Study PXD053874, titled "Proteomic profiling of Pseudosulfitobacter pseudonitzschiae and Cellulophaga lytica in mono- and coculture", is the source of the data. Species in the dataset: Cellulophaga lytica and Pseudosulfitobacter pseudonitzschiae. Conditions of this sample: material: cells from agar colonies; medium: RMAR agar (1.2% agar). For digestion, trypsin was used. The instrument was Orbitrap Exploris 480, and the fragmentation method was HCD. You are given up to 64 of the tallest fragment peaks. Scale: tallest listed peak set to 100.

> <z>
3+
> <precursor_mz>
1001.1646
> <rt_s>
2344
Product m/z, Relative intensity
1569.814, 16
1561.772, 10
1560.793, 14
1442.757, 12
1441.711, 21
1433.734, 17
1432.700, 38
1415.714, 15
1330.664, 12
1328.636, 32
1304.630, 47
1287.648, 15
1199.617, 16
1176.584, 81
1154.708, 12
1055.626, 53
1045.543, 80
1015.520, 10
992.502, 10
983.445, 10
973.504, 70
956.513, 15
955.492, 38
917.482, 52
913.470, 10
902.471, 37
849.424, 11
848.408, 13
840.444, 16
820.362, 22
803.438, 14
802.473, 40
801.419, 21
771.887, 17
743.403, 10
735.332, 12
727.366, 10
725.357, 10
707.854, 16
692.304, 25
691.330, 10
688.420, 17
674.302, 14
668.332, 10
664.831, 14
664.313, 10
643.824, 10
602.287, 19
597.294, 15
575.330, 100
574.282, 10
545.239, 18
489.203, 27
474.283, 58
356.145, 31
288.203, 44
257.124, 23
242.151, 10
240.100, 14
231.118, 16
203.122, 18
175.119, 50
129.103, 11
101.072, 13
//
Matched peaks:
175.119 → y1 +R
288.203 → y2 +I
474.283 → y3 +W
575.330 → y4 +T
688.420 → y5 +I
917.482 → y7 +DN
1045.543 → y8 +Q
1176.584 → y9 +M
1304.630 → y10 +Q
1432.700 → y11 +Q
231.118 → b2 +VM
489.203 → b4 +EE
602.287 → b5 +I
801.419 → b7 +KA
902.471 → b8 +T
973.504 → b9 +A
1328.636 → b12 +PEE
664.831 → b12++
1441.711 → b13 +I
849.424 → b15++ +QQ
643.824 → y10-H2O++
707.854 → y11-H2O++
771.887 → y12-H2O++
955.492 → b9-H2O
203.122 → a2
242.151 → int. IQ
257.124 → int. QQ
356.145 → int. PEE
101.072 → Q immonium
Best hit: VMEEIKATAPEEIQQQMQDNITWIR
Match probability: 98%
Modified residues: none
Formula: C129H209N35O43S2
Error: +1.2 ppm
Bonds covered: 18 of 24
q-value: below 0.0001
Protein's organism: Cellulophaga lytica
Measured neutral mass: 3000.472 Da
Residues the ladder does not order: V1-M2, K6-A7, P10-E12, D19-N20